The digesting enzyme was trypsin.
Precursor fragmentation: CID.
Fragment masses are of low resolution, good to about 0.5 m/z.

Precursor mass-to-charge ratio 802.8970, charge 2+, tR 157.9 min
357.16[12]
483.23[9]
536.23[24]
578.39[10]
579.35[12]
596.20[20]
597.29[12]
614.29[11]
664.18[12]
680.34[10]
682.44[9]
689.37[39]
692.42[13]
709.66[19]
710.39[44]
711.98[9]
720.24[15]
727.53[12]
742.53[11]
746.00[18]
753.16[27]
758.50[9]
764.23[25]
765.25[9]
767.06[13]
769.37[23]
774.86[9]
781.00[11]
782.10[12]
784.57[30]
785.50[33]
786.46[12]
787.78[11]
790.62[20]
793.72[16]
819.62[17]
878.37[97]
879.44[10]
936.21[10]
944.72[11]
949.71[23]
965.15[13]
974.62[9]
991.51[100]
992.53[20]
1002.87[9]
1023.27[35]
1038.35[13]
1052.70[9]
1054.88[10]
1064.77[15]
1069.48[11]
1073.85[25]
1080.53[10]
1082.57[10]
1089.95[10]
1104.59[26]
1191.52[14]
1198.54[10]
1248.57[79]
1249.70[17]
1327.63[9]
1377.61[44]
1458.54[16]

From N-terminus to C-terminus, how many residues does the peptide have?
Number of residues: 14.

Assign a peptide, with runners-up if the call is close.
NLEGSLLNDIEEMK
Chance of being right: 0.99
Other possibilities: none close

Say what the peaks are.
357.16: b3
483.23: b5-H2O
536.23: y4
596.20: b6-H2O or y10(2+)
614.29: b6
689.37: y12(2+)
710.39: b7-NH3
746.00: y13(2+)
764.23: y6
765.25: y6 M+1
793.72: precursor-H2O(2+)
878.37: y7
879.44: y7 M+1
991.51: y8
992.53: y8 M+1
1069.48: b10
1104.59: y9
1191.52: y10
1198.54: b11
1248.57: y11
1249.70: y11 M+1
1327.63: b12
1377.61: y12
1458.54: b13

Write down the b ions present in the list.
b3, b6, b10, b11, b12 and b13.

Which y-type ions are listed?
y4, y6, y7, y8, y9, y10, y11, y12 and y13.

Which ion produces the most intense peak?
The m/z 991.51 peak is y8, meaning the last 8 residues (LNDIEEMK), charge 1+.